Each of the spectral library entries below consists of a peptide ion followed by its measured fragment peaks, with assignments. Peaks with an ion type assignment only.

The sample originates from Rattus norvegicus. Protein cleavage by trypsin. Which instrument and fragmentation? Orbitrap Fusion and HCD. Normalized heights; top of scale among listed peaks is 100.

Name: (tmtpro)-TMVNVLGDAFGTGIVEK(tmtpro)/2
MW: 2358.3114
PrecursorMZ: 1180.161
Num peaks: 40
120.081 4 imm(F)
214.119 4 int. VN
305.214 48 tag ion
345.158 8 int. MVN
378.267 9 a(1)
406.262 65 b(1)
451.320 95 y(1)
509.307 13 a(2)
519.292 14 b(2)-H2O
537.302 77 b(2)
562.352 8 y(2)-H2O
580.362 65 y(2)
608.376 21 a(3)
636.371 59 b(3)
662.358 4 y(10)-NH3 2+
679.431 52 y(3)
722.418 8 a(4)
750.414 100 b(4)
792.515 9 y(4)
821.487 22 a(5)
849.482 76 b(5)
849.535 18 y(5)
950.583 11 y(6)
962.566 28 b(6)
1007.605 24 y(7)
1019.586 6 b(7)
1020.591 6 b(7) isotope
1134.614 29 b(8)
1154.675 12 y(8)
1171.656 5 parent-NH3 2+
1205.652 13 b(9)
1206.654 14 b(9) isotope
1225.710 14 y(9)
1226.715 15 y(9) isotope
1352.721 7 b(10)
1353.723 8 b(10) isotope
1397.761 11 y(11)
1398.762 17 y(11) isotope
1510.845 4 y(12)
1511.844 7 y(12) isotope
Match confidence: very high, 99%

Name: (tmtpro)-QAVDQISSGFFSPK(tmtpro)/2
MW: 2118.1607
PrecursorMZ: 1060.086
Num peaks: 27
120.081 5 imm(F)
305.214 30 tag ion
405.277 9 a(1)
433.273 50 b(1)
451.320 55 y(1)
476.316 5 a(2)
504.310 33 b(2)
548.372 100 y(2)
575.383 5 a(3)
603.378 25 b(3)
635.404 30 y(3)
718.405 45 b(4)
782.471 15 y(4)
818.468 11 a(5)
846.463 45 b(5)
929.543 4 y(5)
959.547 18 b(6)
986.562 6 y(6)
1046.576 7 b(7)
1115.597 5 b(8)-H2O
1133.609 4 b(8)
1160.627 15 y(8)
1190.629 5 b(9)
1309.704 6 a(10)
1320.684 5 b(10)-NH3
1337.697 7 b(10)
1484.763 6 b(11)
Match confidence: very high, 99%

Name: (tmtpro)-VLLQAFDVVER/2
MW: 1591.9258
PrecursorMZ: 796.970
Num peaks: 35
120.081 8 imm(F)
158.092 6 y(1)-NH3
175.119 55 y(1)
229.118 4 int. VE
242.150 5 int. LQ
263.102 4 int. FD
287.135 9 y(2)-NH3
304.161 7 y(2)
305.214 20 tag ion
334.140 10 int. AFD
355.234 4 int. LLQ
376.288 29 a(1)
386.203 5 y(3)-NH3
403.230 8 y(3)
404.283 59 b(1)
426.271 3 int. LLQA
433.208 3 int. AFDV
462.198 5 int. QAFD
485.272 3 y(4)-NH3
489.371 3 a(2)
502.298 100 y(4)
517.367 39 b(2)
600.299 4 y(5)-NH3
617.325 7 y(5)
630.451 23 b(3)
758.509 18 b(4)
764.393 6 y(6)
829.546 14 b(5)
835.431 11 y(7)
945.478 3 y(8)-H2O
963.489 11 y(8)
976.614 3 b(6)
1076.573 15 y(9)
1091.641 17 b(7)
1189.657 29 y(10)
Match confidence: very high, 99%